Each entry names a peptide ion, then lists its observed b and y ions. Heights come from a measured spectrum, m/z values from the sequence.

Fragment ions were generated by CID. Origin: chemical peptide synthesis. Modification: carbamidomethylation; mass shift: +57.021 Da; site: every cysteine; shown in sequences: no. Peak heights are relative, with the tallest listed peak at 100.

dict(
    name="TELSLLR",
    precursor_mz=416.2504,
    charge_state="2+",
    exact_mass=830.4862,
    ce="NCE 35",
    ions=[(175.119,5,"y1"),(231.098,50,"b2"),(288.203,4,"y2"),(344.182,10,"b3"),(401.287,5,"y3"),(431.214,2,"b4"),(488.319,28,"y4"),(601.403,100,"y5"),(730.446,1,"y6")]
)

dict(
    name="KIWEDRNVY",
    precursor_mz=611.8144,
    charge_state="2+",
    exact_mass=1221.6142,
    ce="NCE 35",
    ions=[(242.186,7,"b2"),(281.150,2,"y2"),(414.722,2,"b6^2"),(428.266,4,"b3"),(471.743,12,"b7^2"),(491.225,2,"y7^2"),(521.277,84,"b8^2"),(547.767,1,"y8^2"),(551.294,21,"y4"),(557.308,6,"b4"),(666.321,25,"y5"),(672.335,10,"b5"),(795.363,23,"y6"),(828.436,3,"b6"),(942.479,2,"b7"),(981.442,100,"y7"),(1041.548,3,"b8"),(1094.526,40,"y8")]
)

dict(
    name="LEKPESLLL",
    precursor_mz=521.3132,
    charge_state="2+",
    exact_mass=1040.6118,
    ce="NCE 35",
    ions=[(243.134,10,"b2"),(245.186,13,"y2"),(358.270,2,"y3"),(371.229,6,"b3"),(399.224,14,"b7^2"),(400.250,5,"y7^2"),(445.302,2,"y4"),(455.766,100,"b8^2"),(464.771,19,"y8^2"),(468.282,2,"b4"),(597.324,4,"b5"),(671.397,8,"y6"),(684.356,3,"b6"),(797.440,35,"b7"),(799.492,24,"y7"),(910.524,29,"b8"),(928.535,6,"y8")]
)

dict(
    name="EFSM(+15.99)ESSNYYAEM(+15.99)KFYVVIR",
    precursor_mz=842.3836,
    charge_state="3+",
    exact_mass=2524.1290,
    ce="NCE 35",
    ions=[(277.118,3,"b2"),(364.150,6,"b3"),(387.271,5,"y3"),(462.787,1,"y7^2"),(486.340,4,"y4"),(511.186,2,"b4"),(536.305,5,"y8^2"),(600.826,9,"y9^2"),(636.344,26,"y10^2"),(640.228,5,"b5"),(649.403,8,"y5"),(717.876,25,"y11^2"),(727.260,6,"b6"),(796.472,9,"y6"),(799.408,22,"y12^2"),(814.292,42,"b7"),(856.429,16,"y13^2"),(899.945,44,"y14^2"),(924.567,3,"y7"),(928.335,1,"b8"),(938.874,2,"b15^2"),(943.461,100,"y15^2"),(1007.983,72,"y16^2"),(1020.406,1,"b16^2"),(1071.602,2,"y8"),(1081.500,13,"y17^2"),(1119.474,2,"b18^2"),(1125.016,38,"y18^2"),(1198.551,3,"y19^2"),(1200.645,2,"y9"),(1254.462,2,"b10"),(1325.499,1,"b11")]
)

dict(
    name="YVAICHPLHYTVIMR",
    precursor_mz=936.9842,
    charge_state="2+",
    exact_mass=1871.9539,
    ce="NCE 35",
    ions=[(334.176,5,"b3"),(419.243,4,"y3"),(447.260,1,"b4"),(518.312,2,"y4"),(565.313,2,"y9^2"),(607.291,2,"b5"),(619.360,6,"y5"),(633.842,6,"y10^2"),(713.858,14,"y11^2"),(727.866,1,"b12^2"),(744.350,24,"b6"),(770.400,19,"y12^2"),(782.423,13,"y6"),(784.408,2,"b13^2"),(805.918,37,"y13^2"),(841.403,2,"b7"),(849.928,1,"b14^2"),(855.453,4,"y14^2"),(919.482,23,"y7"),(954.487,4,"b8"),(1032.566,7,"y8"),(1091.546,8,"b9"),(1129.619,100,"y9"),(1254.609,5,"b10"),(1266.678,29,"y10"),(1355.656,1,"b11"),(1426.708,19,"y11"),(1454.725,3,"b12"),(1539.792,2,"y12"),(1567.809,3,"b13"),(1610.829,2,"y13"),(1698.849,3,"b14")]
)

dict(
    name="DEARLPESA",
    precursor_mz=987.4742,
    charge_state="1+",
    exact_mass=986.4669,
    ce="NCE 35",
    ions=[(403.182,6,"y4"),(472.215,11,"b4"),(516.266,2,"y5"),(585.299,9,"b5"),(672.367,5,"y6"),(743.405,100,"y7"),(811.394,24,"b7"),(872.447,73,"y8"),(898.427,13,"b8")]
)

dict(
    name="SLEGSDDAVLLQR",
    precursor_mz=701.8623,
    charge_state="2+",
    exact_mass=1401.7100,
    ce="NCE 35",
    ions=[(201.123,2,"b2"),(303.178,22,"y2"),(330.166,6,"b3"),(387.187,2,"b4"),(416.262,47,"y3"),(474.219,3,"b5"),(529.346,100,"y4"),(537.283,1,"y10^2"),(589.246,6,"b6"),(601.804,60,"y11^2"),(628.414,25,"y5"),(658.346,2,"y12^2"),(775.310,9,"b8"),(814.478,13,"y7"),(874.379,36,"b9"),(929.505,19,"y8"),(987.463,22,"b10"),(1016.537,9,"y9"),(1073.559,38,"y10"),(1100.547,18,"b11"),(1202.601,12,"y11"),(1228.606,9,"b12")]
)

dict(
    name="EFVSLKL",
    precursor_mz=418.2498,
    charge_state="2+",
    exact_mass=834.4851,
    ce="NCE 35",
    ions=[(132.102,4,"y1"),(230.660,3,"y4^2"),(260.197,100,"y2"),(277.118,3,"b2"),(280.194,5,"y5^2"),(373.281,12,"y3"),(376.187,2,"b3"),(460.313,48,"y4"),(559.381,20,"y5"),(704.398,3,"b6")]
)